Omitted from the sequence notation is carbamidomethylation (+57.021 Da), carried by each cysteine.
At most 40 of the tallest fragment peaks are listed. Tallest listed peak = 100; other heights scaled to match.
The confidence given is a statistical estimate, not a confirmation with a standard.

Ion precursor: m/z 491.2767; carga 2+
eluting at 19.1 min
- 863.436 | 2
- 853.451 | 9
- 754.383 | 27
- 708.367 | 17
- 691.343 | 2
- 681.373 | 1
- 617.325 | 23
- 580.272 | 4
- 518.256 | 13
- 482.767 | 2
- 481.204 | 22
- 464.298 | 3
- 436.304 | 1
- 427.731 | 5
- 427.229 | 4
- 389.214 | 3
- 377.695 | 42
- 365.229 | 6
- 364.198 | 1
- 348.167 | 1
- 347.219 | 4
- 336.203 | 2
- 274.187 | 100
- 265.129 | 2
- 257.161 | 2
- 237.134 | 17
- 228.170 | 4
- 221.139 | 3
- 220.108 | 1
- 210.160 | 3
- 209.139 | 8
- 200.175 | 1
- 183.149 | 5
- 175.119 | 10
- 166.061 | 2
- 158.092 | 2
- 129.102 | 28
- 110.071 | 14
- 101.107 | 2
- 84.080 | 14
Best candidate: KVHVEDVR - 0.99
PTMs: none | Matched intensity: 88% | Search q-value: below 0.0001 | Residues the ladder does not order: none
Marked peaks: 175.119 y1 | 274.187 y2 | 389.214 y3 | 518.256 y4 | 617.325 y5 | 754.383 y6 | 377.695 y6(2+) | 853.451 y7 | 427.229 y7(2+) | 228.170 b2 | 365.229 b3 | 464.298 b4 | 708.367 b6 | 158.092 y1-NH3 | 257.161 y2-NH3 | 210.160 b2-H2O | 347.219 b3-H2O | 691.343 b6-NH3 | 101.107 a1 | 200.175 a2 | 436.304 a4 | 482.767 precursor-NH3(2+) | 209.139 internal-VH-CO | 237.134 internal-VH | 336.203 internal-VHV | 481.204 internal-HVED | 84.080 immonium K-NH3 | 110.071 immonium H | 427.731 y7(2+) isotope

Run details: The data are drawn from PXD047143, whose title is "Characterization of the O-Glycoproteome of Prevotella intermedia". The biological source of the sample is Prevotella intermedia ATCC 25611 = DSM 20706. The proteins were cleaved with trypsin. For these measurements the instrument was Orbitrap Fusion Lumos.